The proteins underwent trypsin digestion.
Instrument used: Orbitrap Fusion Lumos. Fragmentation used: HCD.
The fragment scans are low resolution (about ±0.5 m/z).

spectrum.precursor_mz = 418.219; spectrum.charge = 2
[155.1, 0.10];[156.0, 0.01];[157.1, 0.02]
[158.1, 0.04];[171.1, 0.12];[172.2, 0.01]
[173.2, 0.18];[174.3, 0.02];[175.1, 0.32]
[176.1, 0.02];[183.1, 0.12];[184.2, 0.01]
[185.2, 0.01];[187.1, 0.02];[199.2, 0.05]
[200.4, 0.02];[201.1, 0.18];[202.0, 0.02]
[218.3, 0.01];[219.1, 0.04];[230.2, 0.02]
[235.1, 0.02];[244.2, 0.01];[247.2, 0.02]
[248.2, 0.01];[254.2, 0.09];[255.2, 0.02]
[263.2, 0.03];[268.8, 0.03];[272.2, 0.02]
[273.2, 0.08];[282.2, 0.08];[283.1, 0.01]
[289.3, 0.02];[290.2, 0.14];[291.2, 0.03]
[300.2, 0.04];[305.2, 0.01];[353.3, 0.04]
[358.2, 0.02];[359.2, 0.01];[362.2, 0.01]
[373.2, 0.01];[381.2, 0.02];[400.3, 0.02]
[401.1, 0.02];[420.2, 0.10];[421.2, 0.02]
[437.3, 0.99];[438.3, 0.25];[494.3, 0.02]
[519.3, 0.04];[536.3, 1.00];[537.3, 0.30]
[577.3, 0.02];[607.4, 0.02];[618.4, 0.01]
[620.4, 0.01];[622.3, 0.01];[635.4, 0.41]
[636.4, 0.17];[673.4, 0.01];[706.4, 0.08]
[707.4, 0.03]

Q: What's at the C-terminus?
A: It is arginine (R).

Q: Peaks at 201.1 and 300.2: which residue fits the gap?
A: The residue matching the gap of 99.1 is valine (V), residue mass 99.1.

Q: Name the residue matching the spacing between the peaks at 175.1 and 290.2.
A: The gap equals 115.1 and corresponds to aspartate (D), which has a residue mass of 115.0.

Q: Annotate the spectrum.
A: 536.3 (y4); 437.3 (y3); 635.4 (y5); 175.1 (y1); 537.3 (y4 13C); 438.3 (y3 13C); 173.2 (a2); 201.1 (b2); 636.4 (y5 13C); 290.2 (y2); 183.1 (b2-H2O); 420.2 (y3-NH3); 282.2 (b3-H2O); 273.2 (y2-NH3); 706.4 (y6); 519.3 (y4-NH3); 158.1 (y1-NH3); 300.2 (b3); 268.8 (y4^2); 707.4 (y6 13C); 421.2 (y3-NH3 13C)

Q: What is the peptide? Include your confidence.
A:
1) EAVVFDR (99%)